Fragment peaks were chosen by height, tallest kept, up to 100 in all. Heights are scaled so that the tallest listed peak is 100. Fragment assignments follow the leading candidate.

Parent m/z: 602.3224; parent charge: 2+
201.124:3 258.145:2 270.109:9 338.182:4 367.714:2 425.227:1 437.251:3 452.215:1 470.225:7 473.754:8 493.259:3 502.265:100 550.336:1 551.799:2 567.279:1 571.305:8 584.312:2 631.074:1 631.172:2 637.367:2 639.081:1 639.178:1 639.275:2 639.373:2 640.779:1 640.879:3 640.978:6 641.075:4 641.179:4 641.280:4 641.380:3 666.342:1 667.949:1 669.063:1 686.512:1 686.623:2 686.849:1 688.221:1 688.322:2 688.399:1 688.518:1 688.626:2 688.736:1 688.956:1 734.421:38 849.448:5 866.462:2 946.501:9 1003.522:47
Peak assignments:
y2 +YR: 338.182
y3 +V: 437.251
y4 +L: 550.336
y5 +S: 637.367
y6 +P: 734.421
y6++: 367.714
y7 +D: 849.448
y7++: 425.227
y8 +P: 946.501
y8++: 473.754
y9 +G: 1003.522
y9++: 502.265
y10++ +V: 551.799
b2 +TV: 201.124
b3 +G: 258.145
b5 +PD: 470.225
b6 +P: 567.279
b9 +SLV: 866.462
y9-H2O++: 493.259
b5-H2O: 452.215
GPD internal: 270.109
Top candidate: TVGPDPSLVYR
P(correct): 0.99
Close rivals: nothing close
Mods: none
Precursor mass error: +0.6 ppm
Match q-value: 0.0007
Protein: Inositol oxygenase (MIOX, Q9UGB7)
Taxon: Homo sapiens
Precursor neutral mass: 1202.630 Da

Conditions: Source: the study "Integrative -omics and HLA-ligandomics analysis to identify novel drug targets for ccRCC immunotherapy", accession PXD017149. The sample was obtained from Homo sapiens. Experimental condition: material: non-tumor kidney tissue; clinical group: non-tumor tissue of ccRCC patient. Enzyme field: none; sample not digested. Spectra were acquired by CID fragmentation; the instrument was LTQ Orbitrap.